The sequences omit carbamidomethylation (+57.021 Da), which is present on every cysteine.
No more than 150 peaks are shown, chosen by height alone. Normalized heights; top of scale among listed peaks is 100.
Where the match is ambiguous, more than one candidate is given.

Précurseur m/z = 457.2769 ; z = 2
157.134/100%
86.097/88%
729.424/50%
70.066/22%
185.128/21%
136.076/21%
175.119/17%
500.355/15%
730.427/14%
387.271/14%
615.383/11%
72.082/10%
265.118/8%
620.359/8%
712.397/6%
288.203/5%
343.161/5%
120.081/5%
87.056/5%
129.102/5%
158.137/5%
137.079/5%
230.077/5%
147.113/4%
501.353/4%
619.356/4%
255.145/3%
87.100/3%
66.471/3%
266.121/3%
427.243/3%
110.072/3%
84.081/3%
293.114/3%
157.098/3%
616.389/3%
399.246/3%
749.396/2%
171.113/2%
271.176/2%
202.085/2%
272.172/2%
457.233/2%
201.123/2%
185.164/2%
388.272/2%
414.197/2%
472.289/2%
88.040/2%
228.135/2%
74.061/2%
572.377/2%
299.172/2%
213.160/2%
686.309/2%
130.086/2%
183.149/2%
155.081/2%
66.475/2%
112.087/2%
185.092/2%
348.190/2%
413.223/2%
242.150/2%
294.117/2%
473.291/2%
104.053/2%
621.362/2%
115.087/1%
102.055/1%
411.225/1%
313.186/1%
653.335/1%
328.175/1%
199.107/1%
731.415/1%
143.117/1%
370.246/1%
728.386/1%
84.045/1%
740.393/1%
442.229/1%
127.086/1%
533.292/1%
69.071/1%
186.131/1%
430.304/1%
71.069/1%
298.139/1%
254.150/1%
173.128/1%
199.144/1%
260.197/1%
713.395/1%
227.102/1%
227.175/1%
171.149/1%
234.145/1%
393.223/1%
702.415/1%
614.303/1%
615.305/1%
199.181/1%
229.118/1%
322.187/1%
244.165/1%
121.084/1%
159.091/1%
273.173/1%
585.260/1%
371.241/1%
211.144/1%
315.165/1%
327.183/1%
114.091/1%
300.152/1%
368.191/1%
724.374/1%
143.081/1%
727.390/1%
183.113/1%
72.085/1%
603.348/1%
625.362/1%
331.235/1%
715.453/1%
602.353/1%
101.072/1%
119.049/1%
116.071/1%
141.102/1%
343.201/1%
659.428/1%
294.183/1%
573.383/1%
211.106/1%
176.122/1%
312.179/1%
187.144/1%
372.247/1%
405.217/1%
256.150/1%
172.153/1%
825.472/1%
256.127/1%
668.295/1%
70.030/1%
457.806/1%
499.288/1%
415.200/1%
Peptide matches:
1) AINDIVLR - 0.99
Molecular formula: C40H72N12O12 | Precursor error: -0.0 ppm | Share of listed intensity explained: 66% | Backbone bonds with an ion: 6 of 7 | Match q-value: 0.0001 | Source protein: Uncharacterized protein (MXAN_3350, Q1D725) | Species: Myxococcus xanthus | Order taken from the database: A1-I2
Assigned peaks: 175.119 -> y1; 288.203 -> y2; 387.271 -> y3; 500.355 -> y4; 615.383 -> y5; 729.424 -> y6; 185.128 -> b2; 299.172 -> b3; 414.197 -> b4; 370.246 -> y3-NH3; 712.397 -> y6-NH3; 157.134 -> a2; 271.176 -> a3; 185.164 -> internal-IV-CO; 201.123 -> internal-DI-CO; 213.160 -> internal-IV; 228.135 -> internal-IN; 229.118 -> internal-DI; 230.077 -> internal-ND; 343.161 -> internal-IND; 442.229 -> internal-NDIV; 72.082 -> Imm-V; 86.097 -> Imm-L/I; 87.056 -> Imm-N; 88.040 -> Imm-D; 112.087 -> Imm-R-NH3; 87.100 -> Imm-L/I iso1; 158.137 -> a2 iso1; 176.122 -> y1 iso1; 186.131 -> b2 iso1; 388.272 -> y3 iso1; 415.200 -> b4 iso1; 616.389 -> y5 iso1; 713.395 -> y6-NH3 iso1; 730.427 -> y6 iso1
Another precursor seems to contribute: DTRPDTLAAVAIK (3+), giving 147.113 -> y1; 260.197 -> y2; 331.235 -> y3; 430.304 -> y4; 572.377 -> y6; 585.260 -> b5; 686.309 -> b6

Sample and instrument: Derived from Myxococcus xanthus DK 1622. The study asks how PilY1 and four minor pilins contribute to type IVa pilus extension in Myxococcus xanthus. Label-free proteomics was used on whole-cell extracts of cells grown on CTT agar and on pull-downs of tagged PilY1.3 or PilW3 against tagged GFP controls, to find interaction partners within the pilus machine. Sample details: strain: DK1622 derivative. The protease used was trypsin. Instrument for these spectra: Q Exactive.